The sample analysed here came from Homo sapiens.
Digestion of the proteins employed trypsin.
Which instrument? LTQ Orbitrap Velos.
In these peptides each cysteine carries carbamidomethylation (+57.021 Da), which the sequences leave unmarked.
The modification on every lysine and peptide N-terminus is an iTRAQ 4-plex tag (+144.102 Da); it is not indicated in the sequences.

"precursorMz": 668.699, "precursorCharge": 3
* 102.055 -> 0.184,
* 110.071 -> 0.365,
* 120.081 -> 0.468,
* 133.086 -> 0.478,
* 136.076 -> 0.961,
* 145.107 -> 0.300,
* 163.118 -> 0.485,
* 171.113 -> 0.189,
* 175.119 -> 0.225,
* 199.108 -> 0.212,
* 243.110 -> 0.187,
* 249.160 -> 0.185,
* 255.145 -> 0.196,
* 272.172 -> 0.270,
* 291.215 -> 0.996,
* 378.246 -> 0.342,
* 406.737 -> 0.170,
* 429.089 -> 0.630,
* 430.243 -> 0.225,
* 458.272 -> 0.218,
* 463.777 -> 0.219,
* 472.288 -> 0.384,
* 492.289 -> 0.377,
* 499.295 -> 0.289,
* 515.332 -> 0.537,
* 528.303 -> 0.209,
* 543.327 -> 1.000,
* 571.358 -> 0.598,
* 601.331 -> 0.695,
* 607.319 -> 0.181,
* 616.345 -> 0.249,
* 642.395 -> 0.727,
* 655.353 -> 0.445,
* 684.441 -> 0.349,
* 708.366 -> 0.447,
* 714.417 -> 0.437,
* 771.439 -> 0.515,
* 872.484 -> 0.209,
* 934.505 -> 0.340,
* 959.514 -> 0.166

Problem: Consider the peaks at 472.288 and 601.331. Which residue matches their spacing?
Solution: Gap 129.043: glutamate (E), residue mass 129.043.

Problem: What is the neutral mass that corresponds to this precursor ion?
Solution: 2003.075 Da, calculated as (m/z − 1.00728) × 3.

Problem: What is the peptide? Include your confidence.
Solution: LDGLVETPTGYIESLPR
Confidence: high
Also possible: n/a

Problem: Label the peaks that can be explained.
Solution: {"102.055": "imm E", "136.076": "imm Y", "175.119": "y1", "255.145": "y2-NH3", "272.172": "y2", "430.243": "b3", "472.288": "y4", "515.332": "a4", "543.327": "b4", "601.331": "y5", "642.395": "b5", "714.417": "y6", "771.439": "b6", "872.484": "b7", "934.505": "y8"}